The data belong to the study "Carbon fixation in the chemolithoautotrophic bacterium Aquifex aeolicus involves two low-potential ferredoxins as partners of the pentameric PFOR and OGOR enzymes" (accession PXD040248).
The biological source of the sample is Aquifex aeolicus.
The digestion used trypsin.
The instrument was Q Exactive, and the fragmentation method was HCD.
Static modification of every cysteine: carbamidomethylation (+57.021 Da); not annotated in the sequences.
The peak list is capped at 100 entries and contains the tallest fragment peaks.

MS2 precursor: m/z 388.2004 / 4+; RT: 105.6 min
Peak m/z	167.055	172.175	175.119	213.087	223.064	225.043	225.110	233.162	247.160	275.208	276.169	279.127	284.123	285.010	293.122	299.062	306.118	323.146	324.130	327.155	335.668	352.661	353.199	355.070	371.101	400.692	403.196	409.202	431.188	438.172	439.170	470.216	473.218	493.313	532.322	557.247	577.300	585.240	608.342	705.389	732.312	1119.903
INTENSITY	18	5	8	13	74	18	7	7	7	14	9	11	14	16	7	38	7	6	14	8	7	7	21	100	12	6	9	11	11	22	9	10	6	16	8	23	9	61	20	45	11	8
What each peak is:
275.208 → y2 +KK
493.313 → y4 +AF
247.160 → y4++
608.342 → y5 +D
705.389 → y6 +P
353.199 → y6++
585.240 → b5
293.122 → b5++
732.312 → b6 +F
284.123 → b5-H2O++
557.247 → a5
323.146 → int(AHN)
324.130 → int(DAH)
438.172 → int(DAHN)
470.216 → int(AHNF)
Rank 1: FDAHNFIPDAFKK
Chance of being right: 99%
Modifications: none
Share of listed intensity explained: 40%
Backbone bonds with an ion: 6 of 12
Protein match: UDP-N-acetylmuramoyl-tripeptide--D-alanyl-D-alanine ligase (murF, O67002)
Organism: Aquifex aeolicus